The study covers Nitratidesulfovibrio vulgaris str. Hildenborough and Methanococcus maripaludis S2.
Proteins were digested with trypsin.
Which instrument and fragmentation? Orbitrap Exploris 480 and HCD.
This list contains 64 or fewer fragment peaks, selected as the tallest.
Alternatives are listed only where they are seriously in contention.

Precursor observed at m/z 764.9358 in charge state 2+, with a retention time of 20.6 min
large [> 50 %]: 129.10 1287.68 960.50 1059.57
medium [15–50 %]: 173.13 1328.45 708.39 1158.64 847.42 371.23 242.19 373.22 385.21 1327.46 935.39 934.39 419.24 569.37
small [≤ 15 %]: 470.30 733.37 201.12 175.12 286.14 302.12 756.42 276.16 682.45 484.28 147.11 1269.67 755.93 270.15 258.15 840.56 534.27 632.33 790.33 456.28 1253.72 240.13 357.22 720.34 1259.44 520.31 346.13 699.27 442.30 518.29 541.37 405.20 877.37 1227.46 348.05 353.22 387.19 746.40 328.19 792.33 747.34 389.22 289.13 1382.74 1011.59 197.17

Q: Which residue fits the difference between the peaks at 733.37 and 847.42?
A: The step is 114.05; asparagine (N) has residue mass 114.04 and matches it.

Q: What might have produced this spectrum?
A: IKEVVLNTNLEEK, high

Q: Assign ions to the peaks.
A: 129.10 y1-H2O | 147.11 y1 | 242.19 b2 | 258.15 y2-H2O | 276.16 y2 | 328.19 int(EVV) | 353.22 b3-H2O | 357.22 int(KEV) | 371.23 b3 | 387.19 y3-H2O | 405.20 y3 | 442.30 a4 | 456.28 int(KEVV) | 470.30 b4 | 518.29 y4 | 541.37 a5 | 569.37 b5 | 632.33 y5 | 682.45 b6 | 708.39 y12^2+ | 733.37 y6 | 755.93 parent-H2O^2+ | 756.42 parent-NH3^2+ | 847.42 y7 | 960.50 y8 | 1011.59 b9 | 1059.57 y9 | 1158.64 y10 | 1253.72 b11 | 1269.67 y11-H2O | 1287.68 y11

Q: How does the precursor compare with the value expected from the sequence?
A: Compared with the calculated m/z (764.9327), the error amounts to +4.1 ppm.